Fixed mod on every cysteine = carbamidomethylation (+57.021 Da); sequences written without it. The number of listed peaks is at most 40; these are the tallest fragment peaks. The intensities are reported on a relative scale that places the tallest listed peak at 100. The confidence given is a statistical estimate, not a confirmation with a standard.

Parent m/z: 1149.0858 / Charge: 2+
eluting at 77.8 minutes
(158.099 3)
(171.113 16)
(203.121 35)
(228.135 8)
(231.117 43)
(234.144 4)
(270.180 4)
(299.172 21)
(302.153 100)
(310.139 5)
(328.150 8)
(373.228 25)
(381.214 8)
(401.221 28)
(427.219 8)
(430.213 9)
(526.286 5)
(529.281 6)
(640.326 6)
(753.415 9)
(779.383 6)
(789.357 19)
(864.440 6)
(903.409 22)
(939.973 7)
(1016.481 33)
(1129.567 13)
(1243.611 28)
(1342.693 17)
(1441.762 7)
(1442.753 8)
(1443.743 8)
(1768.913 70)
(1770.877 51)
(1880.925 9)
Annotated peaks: y2 +SK at 234.144, y3 +F at 381.214, y6 +CFT at 789.357, y7 +N at 903.409, y8 +L at 1016.481, y9 +I at 1129.567, y10 +N at 1243.611, y11 +V at 1342.693, y12 +V at 1441.762, y15 +PTE at 1768.913, b2 +MV at 231.117, b3 +A at 302.153, b4 +V at 401.221, b5 +Q at 529.281, y16-18^2 at 939.973, a2 at 203.121, a4 at 373.228, internal VA at 171.113, internal VQ at 228.135, internal VAV at 270.180, internal AVQ at 299.172, internal PTE-18 at 310.139, internal PTE at 328.150, internal PTEV at 427.219, internal PTEVV at 526.286, internal PTEVVN at 640.326
Possible identities:
1. MVAVQPTEVVNILNCFTFSK | 0.99
Modified residues: only the fixed ones; Formula: C103H165N25O30S2; Matched intensity: 83%; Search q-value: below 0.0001; Protein match: Proline and serine-rich protein 1 (PROSER1, Q86XN7); Species: Homo sapiens; Order not shown by the fragments: M1-V2, P6-E8, C15-T17, S19-K20

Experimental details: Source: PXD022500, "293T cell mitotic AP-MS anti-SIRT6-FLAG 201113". Taxonomy: Homo sapiens. Sample conditions: strain: HEK293T; material: cells; treatment: paclitaxel (mitotic arrest); time: mitosis; medium: DMEM with 10% fetal bovine serum; extract: anti-FLAG immunoprecipitation, in-gel digest. Digested with trypsin. Tandem mass spectra were obtained on Q Exactive HF by means of HCD fragmentation.